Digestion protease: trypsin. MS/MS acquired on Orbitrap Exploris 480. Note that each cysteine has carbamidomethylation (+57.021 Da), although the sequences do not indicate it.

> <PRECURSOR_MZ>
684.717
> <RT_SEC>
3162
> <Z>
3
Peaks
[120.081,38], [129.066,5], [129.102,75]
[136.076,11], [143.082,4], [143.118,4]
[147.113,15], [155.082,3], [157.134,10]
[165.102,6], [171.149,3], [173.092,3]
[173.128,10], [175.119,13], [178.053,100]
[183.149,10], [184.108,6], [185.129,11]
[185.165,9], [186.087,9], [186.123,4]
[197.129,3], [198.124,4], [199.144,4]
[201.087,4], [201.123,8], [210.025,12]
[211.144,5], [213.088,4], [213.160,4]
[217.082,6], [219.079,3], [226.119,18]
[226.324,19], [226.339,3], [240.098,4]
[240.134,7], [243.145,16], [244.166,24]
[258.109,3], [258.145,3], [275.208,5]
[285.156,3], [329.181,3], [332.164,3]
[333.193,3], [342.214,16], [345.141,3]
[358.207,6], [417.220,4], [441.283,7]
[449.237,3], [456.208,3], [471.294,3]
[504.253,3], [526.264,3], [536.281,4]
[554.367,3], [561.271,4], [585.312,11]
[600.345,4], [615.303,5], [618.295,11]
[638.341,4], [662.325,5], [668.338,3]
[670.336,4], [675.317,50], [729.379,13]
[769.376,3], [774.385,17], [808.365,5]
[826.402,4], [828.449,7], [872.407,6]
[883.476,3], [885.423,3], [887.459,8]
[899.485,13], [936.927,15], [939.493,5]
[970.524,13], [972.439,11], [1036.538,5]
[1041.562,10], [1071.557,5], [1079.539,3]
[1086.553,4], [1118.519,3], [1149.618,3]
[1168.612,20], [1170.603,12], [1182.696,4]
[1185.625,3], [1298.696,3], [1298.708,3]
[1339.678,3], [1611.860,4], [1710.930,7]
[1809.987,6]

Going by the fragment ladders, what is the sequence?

The precursor's neutral mass is 2051.129 Da, given m/z 684.717 and charge 3+.

y series, reading in from the C-terminus, initial value water plus a proton (19.018):
y1 147.113: +128.095 = K
y2 244.166: +97.053 = P
y3 358.207: +114.041 = N
y4 471.294: +113.087 = L/I
y6 729.379: +258.085 = a gap consistent with E + E
y7 828.449: +99.070 = V
y8 899.485: +71.036 = A
y9 970.524: +71.039 = A
y10 1041.562: +71.038 = A
y11 1170.603: +129.041 = E
y12 1298.696: +128.093 = K
y? 1611.860: +313.164 = unidentified residues
y? 1710.930: +99.070 = V
y? 1809.987: +99.057 = V
Subtracting the last y ion from MH+: 242.15 = tentatively K + N, order unknown

b ladder, read from the N-terminal end, beginning with a proton (1.007):
b2 243.145: +242.138 = tentatively E + L/I, or K + N, order unknown
b3 342.214: +99.069 = V
b4 441.283: +99.069 = V
b5 554.367: +113.084 = L/I

Joining the ladders at b 554.367 and y 1298.696: 200.08 = tentatively A + E, order unknown

So far the sequence reads (242.138 Da)VVL(200.08 Da)KEAAAV(258.085 Da)LNPK, with masses in place of the unread parts. L = Leu or Ile.

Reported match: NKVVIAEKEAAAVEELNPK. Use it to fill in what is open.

242.138: NK, 242.138 by calculation
200.08: AE, 200.080 by calculation
258.085: EE, 258.085 by calculation
Whole peptide: calculated 2051.126 Da, measured 2051.129.

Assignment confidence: almost certain, 99%
Interpreted peaks:
147.113: y_1
244.166: y_2
358.207: y_3
471.294: y_4
729.379: y_6
828.449: y_7
899.485: y_8
970.524: y_9
1041.562: y_10
1170.603: y_11
1298.696: y_12
1611.860: y_15
1710.930: y_16
1809.987: y_17
243.145: b_2
342.214: b_3
441.283: b_4
554.367: b_5
129.102: y_1-H2O
226.119: b_2-NH3
329.181: AEK internal
Looks chimeric with: QTTAAAAATFSEQVGGGSGGAGR, charge 3, m/z 684.66; its peaks: y_1 175.119, y_5 417.220, y_6 504.253, y_7 561.271, y_8 618.295, y_9 675.317, y_10 774.385, y_13 1118.519